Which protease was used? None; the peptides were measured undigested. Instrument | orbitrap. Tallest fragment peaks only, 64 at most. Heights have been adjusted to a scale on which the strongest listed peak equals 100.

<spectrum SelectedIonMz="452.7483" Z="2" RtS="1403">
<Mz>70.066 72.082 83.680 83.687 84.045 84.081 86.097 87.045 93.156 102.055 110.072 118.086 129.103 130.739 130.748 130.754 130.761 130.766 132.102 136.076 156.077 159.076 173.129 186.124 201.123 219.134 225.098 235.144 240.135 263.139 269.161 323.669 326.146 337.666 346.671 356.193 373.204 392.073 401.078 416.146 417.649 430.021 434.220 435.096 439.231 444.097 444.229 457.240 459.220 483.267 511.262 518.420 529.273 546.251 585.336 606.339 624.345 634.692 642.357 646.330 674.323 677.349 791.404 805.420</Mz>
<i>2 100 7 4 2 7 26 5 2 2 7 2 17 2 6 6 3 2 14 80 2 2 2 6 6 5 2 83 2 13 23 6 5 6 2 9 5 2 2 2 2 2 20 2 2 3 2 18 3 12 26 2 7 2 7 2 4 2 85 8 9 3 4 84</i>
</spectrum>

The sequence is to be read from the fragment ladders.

Precursor m/z = 452.7483, charge = 2+, neutral mass = 903.482 Da.

The y-ion series, read from the C-terminus, with a start of 19.018 (water plus a proton):
y1 132.102: +113.084 = L/I
y2 269.161: +137.059 = H
y3 356.193: +87.032 = S
y4 457.240: +101.047 = T
y5 585.336: +128.096 = K
y6 642.357: +57.021 = G
y7 805.420: +163.063 = Y
The last y ion falls 99.07 short of MH+, which corresponds to V

Answer: the peptide is VYGKTSHL, with calculated mass 903.481 Da. Telling L from I takes more than these masses.

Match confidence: 0.99
Peaks accounted for: {"132.102": "y(1)", "269.161": "y(2)", "356.193": "y(3)", "457.240": "y(4)", "585.336": "y(5)", "642.357": "y(6)", "805.420": "y(7)", "263.139": "b(2)", "439.231": "y(4)-H2O", "624.345": "y(6)-H2O", "235.144": "a(2)", "186.124": "internal GK", "225.098": "internal SH", "326.146": "internal TSH", "72.082": "immonium V", "84.081": "immonium K-NH3", "86.097": "immonium L/I", "110.072": "immonium H", "136.076": "immonium Y"}